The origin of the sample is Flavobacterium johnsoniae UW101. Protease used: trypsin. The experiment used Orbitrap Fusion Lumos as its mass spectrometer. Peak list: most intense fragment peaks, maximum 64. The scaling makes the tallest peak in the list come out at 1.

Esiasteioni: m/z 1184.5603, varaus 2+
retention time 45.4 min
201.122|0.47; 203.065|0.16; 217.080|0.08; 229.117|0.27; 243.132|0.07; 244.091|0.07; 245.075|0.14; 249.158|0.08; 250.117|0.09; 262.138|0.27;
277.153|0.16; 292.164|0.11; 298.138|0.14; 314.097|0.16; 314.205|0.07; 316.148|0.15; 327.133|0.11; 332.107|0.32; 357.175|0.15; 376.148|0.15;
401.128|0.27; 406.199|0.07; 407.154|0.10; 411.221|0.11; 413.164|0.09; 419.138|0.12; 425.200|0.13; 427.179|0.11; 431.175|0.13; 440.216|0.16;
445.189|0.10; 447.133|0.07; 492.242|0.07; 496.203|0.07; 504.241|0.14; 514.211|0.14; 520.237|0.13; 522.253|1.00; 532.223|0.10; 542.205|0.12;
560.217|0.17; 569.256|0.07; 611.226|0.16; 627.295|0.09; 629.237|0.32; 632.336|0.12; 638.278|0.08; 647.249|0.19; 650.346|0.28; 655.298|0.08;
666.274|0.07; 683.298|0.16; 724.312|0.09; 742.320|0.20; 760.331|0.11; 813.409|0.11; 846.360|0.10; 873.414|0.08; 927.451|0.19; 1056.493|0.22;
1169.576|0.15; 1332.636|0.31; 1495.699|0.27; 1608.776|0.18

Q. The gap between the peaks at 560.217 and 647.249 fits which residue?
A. The separation is 87.032, consistent with serine (S) at residue mass 87.032.

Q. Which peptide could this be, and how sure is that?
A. DLSDESILYYIENYKPYDK
P(correct): 0.99
Other contenders: none close

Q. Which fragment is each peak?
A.
- y2, 262.138
- y3, 425.200
- y4, 522.253
- y5, 650.346
- y6, 813.409
- y7, 927.451
- y8, 1056.493
- y9, 1169.576
- y10, 1332.636
- y11, 1495.699
- y12, 1608.776
- b2, 229.117
- b3, 316.148
- b4, 431.175
- b5, 560.217
- b6, 647.249
- b7, 760.331
- b8, 873.414
- y4-H2O, 504.241
- y5-H2O, 632.336
- b3-H2O, 298.138
- b4-H2O, 413.164
- b5-H2O, 542.205
- b6-H2O, 629.237
- b7-H2O, 742.320
- a2, 201.122
- a5, 532.223
- internal SD, 203.065
- internal ES, 217.080
- internal IE, 243.132
- internal EN, 244.091
- internal DE, 245.075
- internal LY-CO, 249.158
- internal LY, 277.153
- internal YK, 292.164
- internal SDE-H2O, 314.097
- internal SIL, 314.205
- internal YY, 327.133
- internal SDE, 332.107
- internal IEN, 357.175
- internal PYD, 376.148
- internal ENY, 407.154
- internal SDES, 419.138
- internal LYY, 440.216
- internal LSDE, 445.189
- internal YIEN, 520.237
- internal YYIE, 569.256

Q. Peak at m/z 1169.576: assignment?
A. m/z 1169.576, ion y9, the last 9 residues (IENYKPYDK), charge 1+.

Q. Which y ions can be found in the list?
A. y2, y3, y4, y5, y6, y7, y8, y9, y10, y11 and y12.